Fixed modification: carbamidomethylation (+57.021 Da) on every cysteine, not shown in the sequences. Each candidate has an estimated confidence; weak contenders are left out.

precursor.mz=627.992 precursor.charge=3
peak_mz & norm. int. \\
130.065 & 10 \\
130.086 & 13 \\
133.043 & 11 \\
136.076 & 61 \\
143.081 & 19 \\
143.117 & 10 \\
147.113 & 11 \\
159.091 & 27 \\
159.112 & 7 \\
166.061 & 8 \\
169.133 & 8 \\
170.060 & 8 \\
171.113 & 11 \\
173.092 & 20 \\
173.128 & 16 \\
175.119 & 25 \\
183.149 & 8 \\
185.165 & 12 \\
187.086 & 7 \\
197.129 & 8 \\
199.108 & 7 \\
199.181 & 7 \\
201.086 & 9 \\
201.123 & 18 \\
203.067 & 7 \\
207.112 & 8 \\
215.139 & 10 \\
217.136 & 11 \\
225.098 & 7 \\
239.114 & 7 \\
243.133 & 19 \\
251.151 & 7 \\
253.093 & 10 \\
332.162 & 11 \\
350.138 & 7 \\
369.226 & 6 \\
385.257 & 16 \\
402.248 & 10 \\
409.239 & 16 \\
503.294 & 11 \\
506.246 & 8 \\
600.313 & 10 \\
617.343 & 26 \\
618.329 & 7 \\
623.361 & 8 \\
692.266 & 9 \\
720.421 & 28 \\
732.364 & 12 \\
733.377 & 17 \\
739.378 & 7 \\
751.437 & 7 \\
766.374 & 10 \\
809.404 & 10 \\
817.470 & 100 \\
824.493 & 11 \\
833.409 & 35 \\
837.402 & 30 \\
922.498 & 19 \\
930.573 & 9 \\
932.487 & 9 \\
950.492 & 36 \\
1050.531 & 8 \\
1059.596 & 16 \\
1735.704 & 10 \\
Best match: WYRPYALVTDNTINR
Assignment confidence: 0.99
PTMs: none; Elemental formula: C86H128N24O24; Intensity explained: 36%; Backbone bonds with an ion: 10 of 14; Source protein: Fibrinogen C-terminal domain-containing protein (RRG08_030427, A0AAE1CKE4); Protein positions: 254-268; Species: Elysia crispata
Assignments: 175.119 = y1, 402.248 = y3, 503.294 = y4, 617.343 = y5, 732.364 = y6, 833.409 = y7, 932.487 = y8, 506.246 = b3, 766.374 = b5, 837.402 = b6, 950.492 = b7, 600.313 = y5-NH3, 922.498 = a7, 332.162 = internal-PYA, 136.076 = imm. Y, 159.091 = imm. W
Probable co-eluting peptide: AASDFSMIELPPTHPIR, charge 3, m/z 627.99; its peaks: 143.081 = b2, 385.257 = y3, 623.361 = y5, 720.421 = y6, 817.470 = y7, 1059.596 = y9

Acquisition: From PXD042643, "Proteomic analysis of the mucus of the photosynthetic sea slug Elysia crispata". The sample was obtained from Elysia crispata. The sample: material: mucus; time: adult. The protease here was trypsin. Precursors were fragmented using HCD; instrument: Q Exactive.